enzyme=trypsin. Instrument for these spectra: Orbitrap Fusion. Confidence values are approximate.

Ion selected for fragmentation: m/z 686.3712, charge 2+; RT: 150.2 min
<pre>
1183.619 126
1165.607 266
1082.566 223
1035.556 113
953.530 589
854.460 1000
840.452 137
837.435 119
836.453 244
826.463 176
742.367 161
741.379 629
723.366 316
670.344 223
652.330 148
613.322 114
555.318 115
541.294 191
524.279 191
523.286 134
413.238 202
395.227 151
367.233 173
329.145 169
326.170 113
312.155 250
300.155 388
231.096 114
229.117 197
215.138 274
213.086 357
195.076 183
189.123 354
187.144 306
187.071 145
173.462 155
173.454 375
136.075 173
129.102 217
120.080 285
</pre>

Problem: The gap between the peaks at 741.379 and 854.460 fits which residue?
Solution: The match is leucine or isoleucine (L/I): gap 113.081, residue mass 113.084.

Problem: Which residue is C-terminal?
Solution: Glycine [G].

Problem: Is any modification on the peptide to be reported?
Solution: Negative.

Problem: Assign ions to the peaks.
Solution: 189.123 [y2]; 187.071 [b2]; 300.155 [b3]; 413.238 [b4]; 541.294 [b5]; 670.344 [b6]; 741.379 [b7]; 854.460 [b8]; 953.530 [b9]; 1082.566 [b10]; 1183.619 [b11]; 395.227 [b4-18]; 523.286 [b5-18]; 652.330 [b6-18]; 723.366 [b7-18]; 836.453 [b8-18]; 837.435 [b8-17]; 1165.607 [b11-18]; 826.463 [a8]; 187.144 [int. TI-28]; 213.086 [int. ET-18]; 215.138 [int. TI]; 229.117 [int. VE]; 231.096 [int. ET]; 329.145 [int. QEA]

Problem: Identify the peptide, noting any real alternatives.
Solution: {"EGIIQEALVETIG": 0.99}

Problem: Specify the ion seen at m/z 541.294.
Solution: m/z 541.294 represents b5, namely the first 5 residues (EGIIQ), charge 1+.